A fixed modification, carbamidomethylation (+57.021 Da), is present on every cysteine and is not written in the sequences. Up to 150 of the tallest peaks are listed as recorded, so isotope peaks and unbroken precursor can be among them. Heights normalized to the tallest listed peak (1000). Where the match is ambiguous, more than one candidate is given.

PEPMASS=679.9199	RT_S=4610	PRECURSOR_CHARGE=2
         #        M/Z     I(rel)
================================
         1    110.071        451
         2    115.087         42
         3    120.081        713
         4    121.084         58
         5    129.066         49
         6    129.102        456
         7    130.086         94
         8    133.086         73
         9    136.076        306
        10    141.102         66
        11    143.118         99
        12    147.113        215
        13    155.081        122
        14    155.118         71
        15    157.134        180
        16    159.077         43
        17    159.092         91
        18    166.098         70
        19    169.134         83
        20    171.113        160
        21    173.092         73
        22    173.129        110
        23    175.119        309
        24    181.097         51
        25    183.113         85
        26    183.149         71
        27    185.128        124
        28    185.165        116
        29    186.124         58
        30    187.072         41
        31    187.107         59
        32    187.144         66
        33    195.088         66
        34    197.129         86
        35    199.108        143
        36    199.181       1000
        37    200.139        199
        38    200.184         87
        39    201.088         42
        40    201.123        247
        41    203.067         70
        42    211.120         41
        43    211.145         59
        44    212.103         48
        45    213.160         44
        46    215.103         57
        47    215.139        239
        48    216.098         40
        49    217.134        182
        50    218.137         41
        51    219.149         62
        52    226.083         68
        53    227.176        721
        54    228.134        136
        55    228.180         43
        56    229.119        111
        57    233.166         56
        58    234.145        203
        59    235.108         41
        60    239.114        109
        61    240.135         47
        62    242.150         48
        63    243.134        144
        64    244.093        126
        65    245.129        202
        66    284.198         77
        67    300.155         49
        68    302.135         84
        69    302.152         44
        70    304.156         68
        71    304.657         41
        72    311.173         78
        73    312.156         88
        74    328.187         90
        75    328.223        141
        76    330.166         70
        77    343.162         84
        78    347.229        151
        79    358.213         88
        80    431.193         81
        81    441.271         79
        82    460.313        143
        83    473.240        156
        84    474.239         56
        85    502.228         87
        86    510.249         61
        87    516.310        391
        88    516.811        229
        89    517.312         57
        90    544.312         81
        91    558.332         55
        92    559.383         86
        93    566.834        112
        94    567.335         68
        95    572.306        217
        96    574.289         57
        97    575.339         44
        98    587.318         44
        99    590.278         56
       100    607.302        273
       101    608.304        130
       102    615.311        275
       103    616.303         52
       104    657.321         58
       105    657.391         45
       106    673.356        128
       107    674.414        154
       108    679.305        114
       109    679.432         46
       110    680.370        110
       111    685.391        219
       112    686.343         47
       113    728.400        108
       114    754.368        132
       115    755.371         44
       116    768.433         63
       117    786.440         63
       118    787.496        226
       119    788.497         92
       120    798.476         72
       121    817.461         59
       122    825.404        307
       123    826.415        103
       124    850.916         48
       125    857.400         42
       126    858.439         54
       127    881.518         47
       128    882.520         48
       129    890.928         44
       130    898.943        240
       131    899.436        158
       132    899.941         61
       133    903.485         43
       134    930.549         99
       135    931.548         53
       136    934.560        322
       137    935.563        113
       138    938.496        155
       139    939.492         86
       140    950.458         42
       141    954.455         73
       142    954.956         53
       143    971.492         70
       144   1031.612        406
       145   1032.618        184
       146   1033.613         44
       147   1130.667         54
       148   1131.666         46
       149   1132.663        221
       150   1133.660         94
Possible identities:
* LITPFLDVILSK (confident)
Modifications: none; Chemical formula: C66H111N13O17; Calculated monoisotopic mass: 1357.8221 Da; Matched intensity: 42%; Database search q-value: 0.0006; Order not shown by the fragments: none
Annotated peaks:
mz,ion
147.113,y1
234.145,y2
347.229,y3
460.313,y4
559.383,y5
674.414,y6
787.496,y7
934.560,y8
1031.612,y9
516.310,y9^2
1132.663,y10
566.834,y10^2
227.176,b2
328.223,b3
129.102,y1-18
130.086,y1-17
881.518,b8-18
199.181,a2
328.187,internal LDV
358.213,internal PFL
441.271,internal LDVI
473.240,internal PFLD
572.306,internal PFLDV
685.391,internal PFLDVI
120.081,imm F
121.084,imm F iso1
200.184,a2 iso1
228.180,b2 iso1
474.239,internal PFLD iso1
516.811,y9^2 iso1
517.312,y9^2 iso2
567.335,y10^2 iso1
788.497,y7 iso1
882.520,b8-18 iso1
935.563,y8 iso1
1032.618,y9 iso1
1033.613,y9 iso2
1133.660,y10 iso1

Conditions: Protease for the digest: trypsin. Spectra were recorded on Orbitrap Exploris 480 using HCD fragmentation.